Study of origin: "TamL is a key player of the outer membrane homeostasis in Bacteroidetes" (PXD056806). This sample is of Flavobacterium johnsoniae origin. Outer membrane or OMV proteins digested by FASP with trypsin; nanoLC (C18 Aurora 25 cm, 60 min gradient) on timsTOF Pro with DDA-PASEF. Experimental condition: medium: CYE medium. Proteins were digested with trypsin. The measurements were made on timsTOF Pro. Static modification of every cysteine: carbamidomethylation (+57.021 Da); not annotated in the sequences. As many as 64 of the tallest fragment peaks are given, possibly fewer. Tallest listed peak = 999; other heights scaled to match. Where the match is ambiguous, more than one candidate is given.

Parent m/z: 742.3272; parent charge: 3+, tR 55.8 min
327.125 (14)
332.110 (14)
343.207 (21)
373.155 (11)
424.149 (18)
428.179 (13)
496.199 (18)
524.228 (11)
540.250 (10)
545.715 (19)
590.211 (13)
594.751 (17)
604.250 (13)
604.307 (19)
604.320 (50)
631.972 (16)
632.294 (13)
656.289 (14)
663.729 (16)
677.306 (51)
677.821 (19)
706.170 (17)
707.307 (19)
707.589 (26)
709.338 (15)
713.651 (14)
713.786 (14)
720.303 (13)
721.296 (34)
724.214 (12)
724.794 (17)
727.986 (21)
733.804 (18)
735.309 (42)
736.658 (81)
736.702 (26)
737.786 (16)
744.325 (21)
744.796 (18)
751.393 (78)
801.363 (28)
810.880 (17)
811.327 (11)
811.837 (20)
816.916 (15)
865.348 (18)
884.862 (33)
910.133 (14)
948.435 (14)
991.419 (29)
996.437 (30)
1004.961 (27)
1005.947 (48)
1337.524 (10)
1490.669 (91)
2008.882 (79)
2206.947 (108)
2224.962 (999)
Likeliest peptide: SEDFQQHFCGTHFFNPAR
Estimated probability: 99%
Alternatives: n/a
Bonds covered: 9 of 17; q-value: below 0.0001; Observed mass: 2223.960 Da; Stretches of unproven order: S1-E2, F4-Q6, F8-T11, P16-R18
Matched peaks:
327.125 (14) <unknown>
332.110 (14) <b3>
343.207 (21) <y3>
373.155 (11) <unknown>
424.149 (18) <unknown>
428.179 (13) <unknown>
496.199 (18) <unknown>
524.228 (11) <unknown>
540.250 (10) <unknown>
545.715 (19) <unknown>
590.211 (13) <b5-NH3>
594.751 (17) <unknown>
604.250 (13) <unknown>
604.307 (19) <unknown>
604.320 (50) <y5>
631.972 (16) <unknown>
632.294 (13) <unknown>
656.289 (14) <unknown>
663.729 (16) <unknown>
677.306 (51) <y11^2>
677.821 (19) <unknown>
706.170 (17) <unknown>
707.307 (19) <unknown>
707.589 (26) <unknown>
709.338 (15) <unknown>
713.651 (14) <unknown>
713.786 (14) <unknown>
720.303 (13) <unknown>
721.296 (34) <unknown>
724.214 (12) <unknown>
724.794 (17) <unknown>
727.986 (21) <unknown>
733.804 (18) <unknown>
735.309 (42) <unknown>
736.658 (81) <prec-NH3^3>
736.702 (26) <unknown>
737.786 (16) <b12^2>
744.325 (21) <unknown>
744.796 (18) <unknown>
751.393 (78) <y6>
801.363 (28) <y13-NH3^2>
810.880 (17) <unknown>
811.327 (11) <b13^2>
811.837 (20) <unknown>
816.916 (15) <unknown>
865.348 (18) <unknown>
884.862 (33) <b14^2>
910.133 (14) <unknown>
948.435 (14) <unknown>
991.419 (29) <unknown>
996.437 (30) <y16-NH3^2>
1004.961 (27) <y16^2>
1005.947 (48) <unknown>
1337.524 (10) <b11>
1490.669 (91) <y12>
2008.882 (79) <y16>
2206.947 (108) <unknown>
2224.962 (999) <prec>